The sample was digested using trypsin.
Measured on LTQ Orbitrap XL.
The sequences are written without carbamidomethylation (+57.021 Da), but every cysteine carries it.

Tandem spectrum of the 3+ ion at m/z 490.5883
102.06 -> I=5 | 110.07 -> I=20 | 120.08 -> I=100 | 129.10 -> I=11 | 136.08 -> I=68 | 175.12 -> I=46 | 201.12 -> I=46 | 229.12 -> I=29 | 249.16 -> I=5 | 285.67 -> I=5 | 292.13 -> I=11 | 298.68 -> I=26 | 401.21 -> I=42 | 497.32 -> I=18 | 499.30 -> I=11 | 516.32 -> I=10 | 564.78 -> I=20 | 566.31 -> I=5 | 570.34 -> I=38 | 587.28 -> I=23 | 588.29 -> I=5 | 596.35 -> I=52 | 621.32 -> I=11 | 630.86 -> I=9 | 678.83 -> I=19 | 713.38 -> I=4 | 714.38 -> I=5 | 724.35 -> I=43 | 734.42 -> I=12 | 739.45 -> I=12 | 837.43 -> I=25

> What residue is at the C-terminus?
It is arginine (R).

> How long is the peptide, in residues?
Residue count: 11.

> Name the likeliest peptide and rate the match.
IDLYQLHWPER
Posterior probability: 99%

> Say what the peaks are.
  102.06 Imm-E
  110.07 Imm-H
  136.08 Imm-Y
  175.12 y(1)
  201.12 a(2)
  229.12 b(2)
  292.13 int YQ
  401.21 y(3)
  564.78 y(8)++
  621.32 y(9)++
  678.83 y(10)++
  724.35 y(5)
  837.43 y(6)

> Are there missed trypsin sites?
Zero missed sites.

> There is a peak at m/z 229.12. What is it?
The ion at m/z 229.12 is b(2), corresponding to the first 2 residues (ID), charge 1+.

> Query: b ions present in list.
b2.

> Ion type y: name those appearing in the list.
y1, y3, y5, y6, y8, y9 and y10.